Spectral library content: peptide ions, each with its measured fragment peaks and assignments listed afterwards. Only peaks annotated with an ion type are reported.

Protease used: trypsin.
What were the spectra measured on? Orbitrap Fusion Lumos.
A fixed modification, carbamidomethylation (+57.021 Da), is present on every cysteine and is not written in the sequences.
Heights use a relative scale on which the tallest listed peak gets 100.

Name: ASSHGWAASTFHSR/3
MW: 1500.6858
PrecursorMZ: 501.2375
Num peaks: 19
131.08 12 a2
159.08 14 b2
175.12 65 y1
200.11 31 y3^2
225.10 32 internal-SH
244.11 23 internal-GW
262.15 52 y2
273.64 30 y4^2
285.14 18 internal-FH
324.17 21 y5^2
399.21 98 y3
546.28 99 y4
626.27 39 b6
647.33 52 y5
697.30 51 b7
734.36 100 y6
768.35 27 b8
805.39 31 y7
876.43 40 y8
Confidence: confident

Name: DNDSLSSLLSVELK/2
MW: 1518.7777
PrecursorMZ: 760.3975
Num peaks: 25
129.10 58 y1-H2O
130.09 19 y1-NH3
147.11 37 y1
202.08 11 a2
230.08 50 b2
242.19 10 y2-H2O
260.20 25 y2
327.09 13 b3-H2O
328.08 12 b3-NH3
345.10 32 b3
371.23 29 y3-H2O
389.24 25 y3
414.13 34 b4-H2O
415.11 14 b4-NH3
429.24 12 internal-LSVE
432.13 18 b4
488.31 22 y4
575.34 42 y5
688.42 29 y6
801.51 14 y7
888.54 49 y8
945.44 12 b9
975.57 100 y9
1088.66 23 y10
1175.69 18 y11
Confidence: confident

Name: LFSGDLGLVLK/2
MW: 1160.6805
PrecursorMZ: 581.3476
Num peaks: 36
120.08 88 imm F
129.10 16 y1-H2O
130.09 6 y1-NH3
143.12 4 internal-LG-CO
147.11 18 y1
171.11 2 internal-LG
185.17 4 internal-LV-CO
201.12 6 internal-DL-CO
207.11 5 internal-FS-CO
213.16 3 internal-LV
229.12 3 internal-DL
233.16 93 a2
235.11 5 internal-FS
260.09 4 internal-SGD
260.20 11 y2
261.16 25 b2
270.18 4 internal-GLV
284.20 3 internal-LGL
286.14 5 internal-GDL
348.19 3 b3
359.27 15 y3
373.17 2 internal-SGDL
383.27 4 internal-LGLV
399.22 2 internal-DLGL
472.35 2 y4
515.80 4 y10-H2O^2
529.37 13 y5
642.45 19 y6
757.48 6 y7
785.42 2 b8-H2O
814.50 17 y8
883.51 4 y9-H2O
884.50 2 b9-H2O
901.53 100 y9
1030.59 4 y10-H2O
1048.60 21 y10
Confidence: confident

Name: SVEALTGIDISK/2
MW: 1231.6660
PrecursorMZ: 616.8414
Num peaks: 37
129.10 34 y1-H2O
130.09 11 y1-NH3
143.12 8 internal-GI-CO
147.11 22 y1
157.13 6 internal-AL-CO
159.08 5 internal-TG
159.11 100 a2
171.11 7 internal-GI
173.09 5 internal-EA-CO
173.13 9 internal-IS-CO
183.11 11 internal-IS-H2O
185.13 5 internal-AL
187.11 50 b2
187.14 5 internal-LT-CO
197.13 4 internal-LT-H2O
201.09 11 internal-EA
201.12 29 internal-IS
215.14 14 internal-LT
229.12 10 internal-VE
234.15 16 y2
272.16 7 internal-LTG
286.14 7 internal-GID
298.14 5 b3-H2O
316.15 25 b3
347.23 14 y3
369.18 7 b4-H2O
387.19 31 b4
462.26 21 y4
482.26 5 b5-H2O
500.27 9 b5
575.34 6 y5
632.36 36 y6
733.41 60 y7
846.49 31 y8
917.53 33 y9
1028.57 12 y10-H2O
1046.58 36 y10
Confidence: confident

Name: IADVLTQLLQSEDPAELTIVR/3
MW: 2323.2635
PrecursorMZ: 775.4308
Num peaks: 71
157.13 6 a2
169.10 6 internal-PA
175.12 14 y1
185.09 3 internal-DP-CO
185.13 8 b2
185.16 3 internal-VL-CO
187.11 5 internal-DV-CO
187.14 3 internal-LT-CO
189.09 3 internal-SE-CO
197.13 3 internal-LT-H2O
198.09 2 internal-QS-H2O
199.07 3 internal-SE-H2O
199.18 5 internal-LL-CO
201.09 2 internal-AE
212.10 2 internal-TQ-H2O
213.09 2 internal-DP
213.16 5 internal-VL
214.16 2 internal-QL-CO
215.10 2 internal-DV
215.14 3 internal-LT
216.10 3 internal-QS
217.08 6 internal-SE
227.18 5 internal-LL
230.11 10 internal-TQ
242.15 8 internal-QL
245.08 2 internal-ED
257.16 2 y2-NH3
274.19 4 y2
284.12 2 internal-DPA
286.14 6 internal-ADV
298.14 7 internal-PAE
300.16 20 b3
325.19 4 internal-LTQ-H2O
328.19 3 internal-DVL
332.11 4 internal-SED
343.20 11 internal-LTQ
355.23 4 internal-QLL
371.23 7 a4
387.27 6 y3
399.22 14 b4
411.22 3 internal-PAEL
449.77 14 y8^2
456.28 6 internal-LTQL
460.17 4 internal-QSED
484.31 2 a5
488.32 13 y4
512.31 7 b5
595.35 4 b6-H2O
601.40 18 y5
613.36 3 b6
712.44 2 y6-H2O
713.42 2 y6-NH3
723.40 7 b7-H2O
730.44 21 y6
741.41 15 b7
783.47 3 y7-H2O
801.48 17 y7
836.49 5 b8-H2O
854.50 17 b8
881.52 3 y8-NH3
898.54 100 y8
967.58 3 b9
995.56 2 y9-H2O
1013.56 25 y9
1142.61 9 y10
1211.63 2 y11-H2O
1229.64 25 y11
1339.68 4 y12-H2O
1340.67 9 y12-NH3
1357.69 9 y12
1470.79 4 y13
Confidence: confident

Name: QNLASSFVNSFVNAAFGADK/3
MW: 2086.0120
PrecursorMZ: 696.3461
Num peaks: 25
243.11 19 b2
244.09 12 internal-GAD
262.14 11 y2
285.16 12 internal-VNA
333.18 11 y3
339.17 21 b3-NH3
356.19 14 b3
390.20 30 y4
410.20 21 b4-NH3
427.23 8 b4
537.27 47 y5
583.29 9 b6-H2O
608.30 44 y6
679.34 39 y7
730.35 18 b7-H2O
748.37 14 b7
776.36 11 y8-NH3
793.38 100 y8
830.41 13 b8-NH3
847.42 16 b8
892.45 75 y9
1039.52 27 y10
1126.55 19 y11
1222.59 13 y12-H2O
1240.60 14 y12
Confidence: confident